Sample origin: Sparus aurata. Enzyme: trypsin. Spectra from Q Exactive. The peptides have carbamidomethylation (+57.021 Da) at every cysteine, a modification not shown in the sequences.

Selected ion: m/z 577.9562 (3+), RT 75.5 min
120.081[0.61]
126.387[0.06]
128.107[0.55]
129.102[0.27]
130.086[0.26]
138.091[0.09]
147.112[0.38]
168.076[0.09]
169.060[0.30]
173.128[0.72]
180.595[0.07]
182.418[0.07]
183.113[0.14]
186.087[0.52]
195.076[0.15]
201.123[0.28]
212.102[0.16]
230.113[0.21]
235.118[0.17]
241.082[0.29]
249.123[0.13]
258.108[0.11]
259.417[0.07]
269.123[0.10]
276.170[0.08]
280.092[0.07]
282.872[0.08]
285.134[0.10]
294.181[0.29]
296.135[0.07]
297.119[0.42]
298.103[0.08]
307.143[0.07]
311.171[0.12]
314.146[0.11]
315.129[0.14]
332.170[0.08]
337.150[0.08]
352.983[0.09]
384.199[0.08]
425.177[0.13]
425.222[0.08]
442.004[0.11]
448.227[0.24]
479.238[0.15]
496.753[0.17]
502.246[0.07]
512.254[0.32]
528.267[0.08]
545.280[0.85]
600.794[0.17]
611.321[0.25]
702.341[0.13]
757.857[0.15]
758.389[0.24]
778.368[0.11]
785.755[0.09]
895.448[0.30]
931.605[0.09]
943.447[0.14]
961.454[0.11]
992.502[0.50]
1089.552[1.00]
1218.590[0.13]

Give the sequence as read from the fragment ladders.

Precursor: m/z 577.9562; charge: 3+; neutral mass: 1730.847 Da.

y series from the C-terminal end, starting value H2O + H+ (19.018):
y1 147.112: +128.094 = K
y2 294.181: +147.069 = F
y3 425.222: +131.041 = M
y4 512.254: +87.032 = S
y5 611.321: +99.067 = V
y6 758.389: +147.068 = F
y7 895.448: +137.059 = H
y8 992.502: +97.054 = P
y9 1089.552: +97.050 = P
y10 1218.590: +129.038 = E
From the last y ion to the intact peptide (MH+): 513.26 = residues left unassigned

Together the steps give (513.26 Da)EPPHFVSMFK, with each open stretch written as its mass.

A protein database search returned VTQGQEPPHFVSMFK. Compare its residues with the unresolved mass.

VTQGQ accounts for the 513.26 gap (calc. 513.255).
Calculated mass 1730.845 Da; observed 1730.847 Da.

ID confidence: very strong
Peak identities:
mz,ion
120.08,imm(F)
129.10,y1-H2O
130.09,y1-NH3
147.11,y1
173.13,a2
183.11,b2-H2O
186.09,int(QG)
201.12,b2
212.10,int(TQ-H2O)
230.11,int(TQ)
235.12,int(PH)
258.11,int(QE)
276.17,y2-H2O
285.13,int(HF)
294.18,y2
297.12,int(GQE-H2O)
311.17,b3-H2O
314.15,int(QGQ)
315.13,int(GQE)
332.17,int(PPH)
384.20,int(HFV)
425.22,y3
448.23,y7++
479.24,int(PPHF)
496.75,y8++
512.25,y4
545.28,y9++
600.79,y10-H2O++
611.32,y5
702.34,y12++
757.86,y13-NH3++
758.39,y6
895.45,y7
992.50,y8
1089.55,y9
1218.59,y10